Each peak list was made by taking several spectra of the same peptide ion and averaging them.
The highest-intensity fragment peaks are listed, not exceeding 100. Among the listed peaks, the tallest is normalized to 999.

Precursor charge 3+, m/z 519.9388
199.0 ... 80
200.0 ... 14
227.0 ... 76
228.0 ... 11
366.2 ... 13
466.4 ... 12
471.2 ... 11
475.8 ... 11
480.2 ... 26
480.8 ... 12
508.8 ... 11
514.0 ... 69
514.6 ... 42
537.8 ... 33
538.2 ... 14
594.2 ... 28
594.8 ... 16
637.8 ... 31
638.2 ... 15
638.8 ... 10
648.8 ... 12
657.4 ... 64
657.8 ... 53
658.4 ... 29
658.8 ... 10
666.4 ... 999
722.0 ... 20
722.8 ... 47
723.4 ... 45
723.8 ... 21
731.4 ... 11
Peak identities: 480.2 y7++; 637.8 y10++ +SLD; 666.4 y11++ +G; 722.8 y12++ +L; 227.0 b2+ +LL; 657.4 y11-H2O++; 199.0 a2+; 514.0 precursor-H2O+++
Leading candidate: LLGSLDIDHQQYR
Estimated probability: 0.99
Alternatives: nothing close
Elemental formula: C68H108N20O22 | Calculated mass: 1556.7947 Da | Explained intensity: 75% | Bonds covered: 4 of 12

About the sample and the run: Sample: Danio rerio. Fragmented using CID. Fragment masses are of low resolution, good to about 0.5 m/z.